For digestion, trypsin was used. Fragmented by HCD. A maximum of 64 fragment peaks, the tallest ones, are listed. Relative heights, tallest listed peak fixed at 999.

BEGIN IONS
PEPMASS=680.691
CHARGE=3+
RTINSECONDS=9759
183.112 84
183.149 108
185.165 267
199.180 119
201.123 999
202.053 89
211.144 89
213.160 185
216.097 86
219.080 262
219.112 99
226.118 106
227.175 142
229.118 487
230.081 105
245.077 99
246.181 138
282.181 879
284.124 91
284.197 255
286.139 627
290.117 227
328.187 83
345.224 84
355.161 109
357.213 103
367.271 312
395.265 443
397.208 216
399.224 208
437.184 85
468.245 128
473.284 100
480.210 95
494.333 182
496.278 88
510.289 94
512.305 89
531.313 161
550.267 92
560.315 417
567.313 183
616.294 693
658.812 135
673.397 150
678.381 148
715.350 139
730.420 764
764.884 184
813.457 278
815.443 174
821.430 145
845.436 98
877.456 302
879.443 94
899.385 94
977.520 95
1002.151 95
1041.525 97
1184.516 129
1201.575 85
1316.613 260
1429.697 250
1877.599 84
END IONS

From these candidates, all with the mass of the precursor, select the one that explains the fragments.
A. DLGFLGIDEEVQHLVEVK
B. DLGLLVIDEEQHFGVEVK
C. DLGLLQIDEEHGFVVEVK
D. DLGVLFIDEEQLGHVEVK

Choose B, DLGLLVIDEEQHFGVEVK.

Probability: 0.99
Assignments:
a2 201.12
b3 286.14
b2 229.12
y11 1316.61
int. LGL 284.20
y12 1429.70
b4 399.22
y13^2 764.88
y7 815.44
y5 531.31
y6 678.38
y14^2 821.43
y12^2 715.35
y2 246.18
y11^2 658.81
y3-H2O 357.21
b5 512.31
y10 1201.58
int. VID 328.19